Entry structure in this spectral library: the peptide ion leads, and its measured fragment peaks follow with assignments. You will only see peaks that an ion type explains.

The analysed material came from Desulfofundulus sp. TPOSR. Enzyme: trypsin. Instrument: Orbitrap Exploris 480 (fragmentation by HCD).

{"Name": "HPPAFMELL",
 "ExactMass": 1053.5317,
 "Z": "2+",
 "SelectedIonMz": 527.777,
 "mz_array": [102.056,104.054,120.082,132.103,235.121,245.188,261.093,413.223,519.257,544.266,550.280,673.301,681.316,792.354,810.365,895.454,923.440],
 "intensity_array": [192,145,85,361,103,178,64,79,71,85,266,307,368,234,999,93,208],
 "ion": ["imm. E","imm. M","imm. F","y(1)+","b(2)+","y(2)+","int(ME)","int(PPAF)","precursor-NH3++","int(PPAFM)","b(5)+","int(PPAFME)","b(6)+","b(7)-H2O+","b(7)+","a(8)+","b(8)+"]}
P(correct): 99%

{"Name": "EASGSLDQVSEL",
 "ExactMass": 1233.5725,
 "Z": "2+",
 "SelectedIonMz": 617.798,
 "mz_array": [101.072,102.056,132.103,173.093,183.078,201.088,243.135,261.147,270.112,330.169,343.166,348.179,357.181,414.164,432.174,527.252,545.263,642.278,660.285,770.328,788.339,869.401,887.419,956.431],
 "intensity_array": [134,571,927,180,111,148,999,112,112,169,178,240,156,300,118,201,96,244,223,330,470,215,154,189],
 "ion": ["imm. Q","a(1)+","y(1)+","a(2)+","b(2)-H2O+","b(2)+","y(2)-H2O+","y(2)+","b(3)-H2O+","y(3)-H2O+","int(DQV)","y(3)+","int(LDQ)","b(5)-H2O+","b(5)+","b(6)-H2O+","b(6)+","b(7)-H2O+","b(7)+","b(8)-H2O+","b(8)+","b(9)-H2O+","b(9)+","b(10)-H2O+"]}
P(correct): 99%

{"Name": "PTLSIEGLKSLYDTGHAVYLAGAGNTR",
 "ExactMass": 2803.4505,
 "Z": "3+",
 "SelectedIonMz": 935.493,
 "mz_array": [110.072,171.114,181.099,199.110,294.182,381.218,399.227,575.292,641.355,646.333,694.360,759.415,856.953,869.460,892.473,922.480,929.832,933.459,942.006,997.512,1021.547,1073.565,1082.560,1092.575,1115.612,1147.092,1417.766,1575.825],
 "intensity_array": [264,142,163,244,141,245,323,424,186,488,164,452,431,283,490,999,301,250,393,262,678,151,473,514,180,391,178,240],
 "ion": ["imm. H","a(2)+","b(2)-H2O+","b(2)+","b(3)-H2O+","b(4)-H2O+","b(4)+","y(6)+","b(6)+","y(7)+","y(14)++","y(8)+","b(16)++","y(25)+++","b(17)++","y(9)+","precursor-NH3+++","y(18)++","b(18)++","y(19)++","y(10)+","y(21)-H2O++","y(21)++","y(11)+","b(21)++","y(22)++","b(13)+","b(15)+"]}
P(correct): 99%

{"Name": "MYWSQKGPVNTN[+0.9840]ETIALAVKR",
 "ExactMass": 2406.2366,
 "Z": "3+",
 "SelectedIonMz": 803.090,
 "mz_array": [101.071,104.053,136.076,159.092,175.119,216.099,267.117,295.112,303.215,329.226,350.152,385.766,402.281,436.292,473.320,481.190,500.815,568.219,586.405,608.849,657.444,665.873,696.285,705.060,705.394,763.928,770.528,792.446,810.365,810.869,819.373,819.876,824.383,856.492,871.579,881.404,912.019,955.532,964.038,982.606,1000.622,1048.074,1048.568,1057.086,1077.525,1115.646,1138.616,1191.575,1216.696,1330.747,1526.855,1583.879,1584.882],
 "intensity_array": [57,201,128,617,217,87,999,376,64,83,63,64,128,61,388,157,80,81,418,54,968,108,75,89,160,64,400,202,97,112,55,78,56,293,371,91,114,107,468,56,229,63,140,454,159,238,123,67,147,131,77,84,115],
 "ion": ["imm. Q","imm. M","imm. Y","imm. W","y(1)+","int(SQ)","a(2)+","b(2)+","y(2)+","y(6)++","int(YW)","y(7)++","y(3)+","y(8)++","y(4)+","b(3)+","y(9)++","b(4)+","y(5)+","y(11)++","y(6)+","y(12)++","b(5)+","y(19)+++","y(19)+++ iso1","y(14)++","y(7)+","y(15)++","b(14)-H2O++","b(14)-NH3++","b(14)++","b(14)++ iso1","b(6)+","y(16)++","y(8)+","b(7)+","y(17)-NH3++","y(18)-NH3++","y(18)++","y(9)-H2O+","y(9)+","y(19)-H2O++","y(19)-NH3++","y(19)++","b(9)+","y(10)+","y(20)++","b(10)+","y(11)+","y(12)+","y(14)+","y(15)+","y(15)+ iso1"]}
P(correct): 99%

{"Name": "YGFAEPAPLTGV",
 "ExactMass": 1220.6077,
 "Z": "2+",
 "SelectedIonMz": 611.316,
 "mz_array": [102.056,118.087,120.082,136.077,159.078,169.099,175.108,211.146,219.114,276.159,312.192,368.162,468.288,486.295,568.238,736.335],
 "intensity_array": [222,416,899,248,635,277,999,189,200,408,304,288,423,695,236,753],
 "ion": ["imm. E","y(1)+","imm. F","imm. Y","int(TG)","int(PA)","y(2)+","int(PL)","int(FA)","y(3)+","int(PLT)","b(3)+","y(5)-H2O+","y(5)+","b(5)+","b(7)+"]}
P(correct): 99%